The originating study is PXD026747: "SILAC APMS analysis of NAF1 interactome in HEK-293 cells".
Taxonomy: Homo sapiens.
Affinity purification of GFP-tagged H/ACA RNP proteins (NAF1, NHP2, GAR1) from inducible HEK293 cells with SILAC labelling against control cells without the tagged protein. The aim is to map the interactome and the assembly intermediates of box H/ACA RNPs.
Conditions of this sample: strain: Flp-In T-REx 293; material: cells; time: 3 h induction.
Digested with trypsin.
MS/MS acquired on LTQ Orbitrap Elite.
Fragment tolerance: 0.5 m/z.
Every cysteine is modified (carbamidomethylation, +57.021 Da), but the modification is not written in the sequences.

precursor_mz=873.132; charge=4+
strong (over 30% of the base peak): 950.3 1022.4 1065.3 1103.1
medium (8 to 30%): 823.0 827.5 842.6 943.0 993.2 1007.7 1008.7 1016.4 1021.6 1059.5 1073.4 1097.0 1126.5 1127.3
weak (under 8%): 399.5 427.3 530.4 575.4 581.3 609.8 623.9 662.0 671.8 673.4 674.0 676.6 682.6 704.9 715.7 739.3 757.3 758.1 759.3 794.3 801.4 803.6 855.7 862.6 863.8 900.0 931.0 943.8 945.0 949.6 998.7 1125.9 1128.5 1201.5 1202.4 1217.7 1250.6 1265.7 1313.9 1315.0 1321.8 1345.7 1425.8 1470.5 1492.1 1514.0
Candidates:
1) IALESEGR[Label:13C(6)]PEEQMESDNCSGGDDDWTHLSSK[Label:2H(4)] [0.99]
Molecular formula: C134[13C]6H211[2H]4N41O59S2
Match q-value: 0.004
Source protein: Sequestosome-1 (SQSTM1, Q13501)
Taxon: Homo sapiens
Assignments:
- y(13)^2, 704.9
- y(17)^2, 943.0
- y(18)^2, 1007.7
- y(19)^2, 1073.4
- y(19)^3, 715.7
- y(21)^3, 801.4
- y(24)^3, 931.0
- y(26)^3, 993.2
- y(30)^3, 1126.5
- b(12)^2, 673.4
- b(14)^2, 803.6